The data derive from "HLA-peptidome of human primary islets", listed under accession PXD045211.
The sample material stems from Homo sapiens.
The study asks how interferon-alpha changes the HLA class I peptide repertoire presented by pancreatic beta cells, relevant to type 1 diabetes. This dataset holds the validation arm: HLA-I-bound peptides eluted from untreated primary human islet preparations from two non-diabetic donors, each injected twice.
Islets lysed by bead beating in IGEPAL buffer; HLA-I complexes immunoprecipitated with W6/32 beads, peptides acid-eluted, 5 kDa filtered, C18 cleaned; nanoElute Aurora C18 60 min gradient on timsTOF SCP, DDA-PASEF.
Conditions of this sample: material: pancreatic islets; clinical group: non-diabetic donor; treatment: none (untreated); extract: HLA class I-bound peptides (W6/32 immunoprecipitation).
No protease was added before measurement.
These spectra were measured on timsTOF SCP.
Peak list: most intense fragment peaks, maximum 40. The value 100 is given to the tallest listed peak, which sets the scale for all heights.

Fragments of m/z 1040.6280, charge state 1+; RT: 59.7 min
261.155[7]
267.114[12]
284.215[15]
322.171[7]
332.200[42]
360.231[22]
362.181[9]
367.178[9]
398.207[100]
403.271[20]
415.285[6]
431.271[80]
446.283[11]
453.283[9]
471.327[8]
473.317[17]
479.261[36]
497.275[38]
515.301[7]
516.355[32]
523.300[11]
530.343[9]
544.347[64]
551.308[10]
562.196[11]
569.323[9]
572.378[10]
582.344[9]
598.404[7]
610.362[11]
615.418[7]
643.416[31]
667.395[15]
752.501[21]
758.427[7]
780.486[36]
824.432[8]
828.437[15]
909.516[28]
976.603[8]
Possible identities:
* VLAFLVHEL: 90%
Mods: none
Formula: C51H81N11O12
Order not shown by the fragments: V1-L2, A3-F4
Peak identities:
ion	m/z
y2 +EL	261.155
y3 +H	398.207
y4 +V	497.275
y5 +L	610.362
y7 +AF	828.437
b4	431.271
b5 +L	544.347
b6 +V	643.416
b7 +H	780.486
b8 +E	909.516
y4-H2O	479.261
a4	403.271
a5	516.355
a6	615.418
int HE	267.114
int LAF	332.200
int FLV	360.231